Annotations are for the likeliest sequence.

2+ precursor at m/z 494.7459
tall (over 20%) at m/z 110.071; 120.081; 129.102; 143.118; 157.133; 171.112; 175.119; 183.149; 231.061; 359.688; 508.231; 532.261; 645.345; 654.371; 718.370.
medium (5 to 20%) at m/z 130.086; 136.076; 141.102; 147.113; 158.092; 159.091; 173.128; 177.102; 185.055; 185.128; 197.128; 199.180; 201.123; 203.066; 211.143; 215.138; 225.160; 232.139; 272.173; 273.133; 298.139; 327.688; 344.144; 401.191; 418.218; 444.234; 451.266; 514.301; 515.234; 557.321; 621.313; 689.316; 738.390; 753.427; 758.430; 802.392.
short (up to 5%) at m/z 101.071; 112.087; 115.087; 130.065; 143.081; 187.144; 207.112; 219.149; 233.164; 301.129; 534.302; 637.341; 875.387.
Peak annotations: 175.119: y1 +R, 232.139: y2 +G, 418.218: y3 +W, 532.261: y4 +N, 645.345: y5 +L, 758.430: y6 +L, 231.061: b2 +DD, 344.144: b3 +L, 158.092: y1-NH3, 401.191: y3-NH3, 515.234: y4-NH3, 203.066: a2, 112.087: Imm-R-NH3, 159.091: Imm-W
Top hit: DDLLNWGR
How sure: 99%
Other possibilities: nothing close
Modifications: none
Molecular formula: C43H65N13O14
Precursor mass error: -0.1 ppm
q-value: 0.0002
Termini: one end was not made by the enzyme
Stretches of unproven order: none

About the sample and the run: Origin (species): Drosophila melanogaster. Digestion: trypsin. MS instrument: Q Exactive | fragmentation: HCD.